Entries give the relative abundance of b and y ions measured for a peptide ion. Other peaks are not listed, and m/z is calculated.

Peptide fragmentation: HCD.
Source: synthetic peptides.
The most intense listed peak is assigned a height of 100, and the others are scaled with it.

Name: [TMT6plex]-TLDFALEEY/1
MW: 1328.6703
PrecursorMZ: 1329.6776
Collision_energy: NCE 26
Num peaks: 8
331.218 7 b1
444.302 13 b2
559.329 66 b3
706.397 37 b4
777.434 70 b5
890.518 77 b6
1019.561 93 b7
1148.604 100 b8

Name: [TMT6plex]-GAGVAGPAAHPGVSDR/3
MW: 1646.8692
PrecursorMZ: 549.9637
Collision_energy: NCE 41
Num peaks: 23
175.119 32 y1
287.192 2 b1
290.146 1 y2
315.664 6 y6^2+
358.229 5 b2
377.178 4 y3
384.193 2 y7^2+
415.250 18 b3
476.246 3 y4
514.319 37 b4
533.268 17 y5
585.356 27 b5
630.321 100 y6
642.377 86 b6
739.430 3 b7
767.379 8 y7
810.467 31 b8
838.417 6 y8
881.504 19 b9
909.454 4 y9
1006.506 2 y10
1063.528 2 y11
1134.565 2 y12

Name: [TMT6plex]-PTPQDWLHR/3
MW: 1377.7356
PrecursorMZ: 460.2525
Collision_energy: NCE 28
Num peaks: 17
156.593 6 y2^2+
175.119 19 y1
213.135 6 y3^2+
306.174 19 y4^2+
312.178 40 y2
363.688 9 y5^2+
425.262 50 y3
428.271 100 b2
476.243 14 y7^2+
602.819 2 b8^2+
611.341 22 y4
653.382 7 b4
726.368 29 y5
768.409 23 b5
854.427 4 y6
954.488 3 b6
1067.572 1 b7

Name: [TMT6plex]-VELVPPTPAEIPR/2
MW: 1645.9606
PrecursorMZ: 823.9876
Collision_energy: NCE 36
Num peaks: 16
175.119 11 y1
272.172 12 y2
329.239 26 b1
385.256 11 y3
458.281 46 b2
489.274 5 y9^2+
571.365 63 b3
670.434 73 b4
682.388 8 y6
880.489 11 y8
965.587 2 b7
977.541 100 y9
1076.610 13 y10
1189.694 12 y11
1262.719 2 b10
1318.737 16 y12

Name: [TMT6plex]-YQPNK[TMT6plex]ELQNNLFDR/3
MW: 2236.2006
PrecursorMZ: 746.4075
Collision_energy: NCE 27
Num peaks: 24
175.119 100 y1
290.146 5 y2
393.234 26 b1
437.214 4 y3
521.292 34 b2
545.326 10 b5^2+
550.298 2 y4
609.848 45 b6^2+
664.341 4 y5
666.390 26 b7^2+
730.419 18 b8^2+
753.417 5 y10^2+
778.384 5 y6
787.441 7 b9^2+
810.439 1 y11^2+
844.462 12 b10^2+
858.965 28 y12^2+
901.004 12 b11^2+
906.443 4 y7
922.994 10 y13^2+
974.538 5 b12^2+
1019.527 5 y8
1032.052 48 b13^2+
1148.569 2 y9

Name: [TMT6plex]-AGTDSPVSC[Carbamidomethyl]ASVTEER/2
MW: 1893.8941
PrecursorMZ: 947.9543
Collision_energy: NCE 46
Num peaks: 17
175.119 82 y1
301.207 41 b1
304.162 42 y2
358.229 21 b2
433.204 9 y3
459.276 13 b3
534.252 10 y4
574.303 100 b4
633.320 12 y5
661.335 55 b5
758.388 6 b6
791.389 7 y7
857.457 12 b7
944.489 5 b8
1038.452 5 y9
1234.573 7 y11
1321.605 8 y12